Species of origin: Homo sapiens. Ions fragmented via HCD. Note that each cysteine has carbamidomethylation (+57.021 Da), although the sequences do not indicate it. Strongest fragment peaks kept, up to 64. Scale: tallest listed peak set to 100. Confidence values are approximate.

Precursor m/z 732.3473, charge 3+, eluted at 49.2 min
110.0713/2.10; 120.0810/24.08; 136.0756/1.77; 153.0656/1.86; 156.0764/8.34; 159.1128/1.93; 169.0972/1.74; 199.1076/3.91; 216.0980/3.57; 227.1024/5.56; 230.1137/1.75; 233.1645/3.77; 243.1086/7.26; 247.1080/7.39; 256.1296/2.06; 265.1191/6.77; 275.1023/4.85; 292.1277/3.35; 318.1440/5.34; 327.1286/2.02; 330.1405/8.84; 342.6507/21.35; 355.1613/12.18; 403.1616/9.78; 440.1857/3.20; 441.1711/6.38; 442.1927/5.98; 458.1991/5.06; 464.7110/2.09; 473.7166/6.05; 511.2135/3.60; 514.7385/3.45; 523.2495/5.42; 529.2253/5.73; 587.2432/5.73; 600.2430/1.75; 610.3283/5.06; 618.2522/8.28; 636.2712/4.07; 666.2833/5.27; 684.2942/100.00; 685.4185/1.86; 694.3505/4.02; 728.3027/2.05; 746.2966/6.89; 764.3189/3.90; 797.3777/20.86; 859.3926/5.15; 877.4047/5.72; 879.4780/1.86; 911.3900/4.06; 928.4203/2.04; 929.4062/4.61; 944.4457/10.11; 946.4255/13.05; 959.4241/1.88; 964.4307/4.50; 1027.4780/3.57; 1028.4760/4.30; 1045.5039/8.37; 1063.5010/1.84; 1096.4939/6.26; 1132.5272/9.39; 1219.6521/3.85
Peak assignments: 156.08 (y1 +H), 243.11 (y2 +S), 330.14 (y3 +S), 458.20 (y4 +Q), 587.24 (y5 +E), 684.29 (y6 +P), 342.65 (y6 2+), 797.38 (y7 +L), 944.45 (y8 +F), 523.25 (y9 2+ +T), 1132.53 (y10 +S), 764.32 (b6), 877.40 (b7 +L), 964.43 (b8 +S), 1063.50 (b9 +V), 440.19 (y4-H2O), 441.17 (y4-NH3), 666.28 (y6-H2O), 1027.48 (y9-H2O), 1028.48 (y9-NH3), 514.74 (y9-NH3 2+), 275.10 (b2-H2O), 403.16 (b3-H2O), 618.25 (b5-H2O), 859.39 (b7-H2O), 946.43 (b8-H2O), 265.12 (a2), 199.11 (internal PE-CO), 216.10 (internal NT), 227.10 (internal PE), 230.11 (internal TQ), 292.13 (internal YQ), 355.16 (internal PEQ), 442.19 (internal PEQS), 529.23 (internal PEQSS), 110.07 (imm. H), 120.08 (imm. F), 136.08 (imm. Y)
Ranking:
1. EYQNTQLSVSTFLPEQSSH, 99%
Molecular formula: C95H143N25O35 | Precursor error: +1.0 ppm | Source protein: Glutamate receptor ionotropic, delta-1 (GRID1, Q9ULK0) | Precursor neutral mass: 2194.020 Da | Residues the ladder does not order: E1-Q6